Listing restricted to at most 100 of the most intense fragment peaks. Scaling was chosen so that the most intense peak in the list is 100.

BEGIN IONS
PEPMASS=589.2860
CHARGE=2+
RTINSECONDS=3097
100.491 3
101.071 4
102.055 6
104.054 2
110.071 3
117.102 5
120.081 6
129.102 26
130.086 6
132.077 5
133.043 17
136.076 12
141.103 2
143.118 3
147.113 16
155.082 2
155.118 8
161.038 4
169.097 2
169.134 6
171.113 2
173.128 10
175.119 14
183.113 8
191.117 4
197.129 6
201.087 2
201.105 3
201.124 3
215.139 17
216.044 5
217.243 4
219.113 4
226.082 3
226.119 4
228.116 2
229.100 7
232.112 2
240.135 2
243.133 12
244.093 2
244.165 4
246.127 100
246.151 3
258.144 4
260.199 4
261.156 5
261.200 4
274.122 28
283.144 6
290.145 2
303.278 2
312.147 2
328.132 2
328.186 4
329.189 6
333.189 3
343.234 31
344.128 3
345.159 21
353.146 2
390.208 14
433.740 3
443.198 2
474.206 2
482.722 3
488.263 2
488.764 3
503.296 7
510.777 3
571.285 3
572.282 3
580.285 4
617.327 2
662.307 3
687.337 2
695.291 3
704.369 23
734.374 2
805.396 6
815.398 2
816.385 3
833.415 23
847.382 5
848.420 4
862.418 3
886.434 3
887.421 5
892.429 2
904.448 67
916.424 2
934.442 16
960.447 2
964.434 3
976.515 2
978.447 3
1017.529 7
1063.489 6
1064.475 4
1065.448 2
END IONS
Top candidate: C(+57.02)LAENSLGSAR
Estimated confidence: 99%
Could also be: none found
Theoretical neutral mass: 1176.5557 Da | Mass error: +1.5 ppm | Intensity explained: 52% | Backbone bonds with an ion: 8 of 10 | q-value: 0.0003 | Organism: Homo sapiens
Peak assignments:
* 246.127 = a2
* 904.448 = y9
* 274.122 = b2
* 833.415 = y8
* 704.369 = y7
* 345.159 = b3
* 133.043 = a1
* 175.119 = y1
* 390.208 = y4
* 173.128 = int(SL-CO)
* 183.113 = int(SL-H2O)
* 503.296 = y5
* 1017.529 = y10
* 102.055 = Imm-E
* 887.421 = y9-NH3
* 580.285 = prec-H2O²⁺
* 258.144 = int(SLG)
* 333.189 = y3
* 143.118 = int(LG-CO)
* 886.434 = y9-H2O
* 201.124 = int(SL)
* 816.385 = y8-NH3
* 226.082 = int(EN-H2O)
* 474.206 = b4
* 201.087 = int(AE)
* 240.135 = int(SLG-H2O)
* 687.337 = y7-NH3
* 815.398 = y8-H2O
* 244.093 = int(EN)
* 171.113 = int(LG)

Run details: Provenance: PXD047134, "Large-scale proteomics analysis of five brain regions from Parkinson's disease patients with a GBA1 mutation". The sample was sourced from Homo sapiens. Recorded for this sample: material: brain tissue; clinical group: idiopathic Parkinson's disease. Cleaved with trypsin. The peptide ions were fragmented by HCD; the mass spectrometer was Q Exactive HF.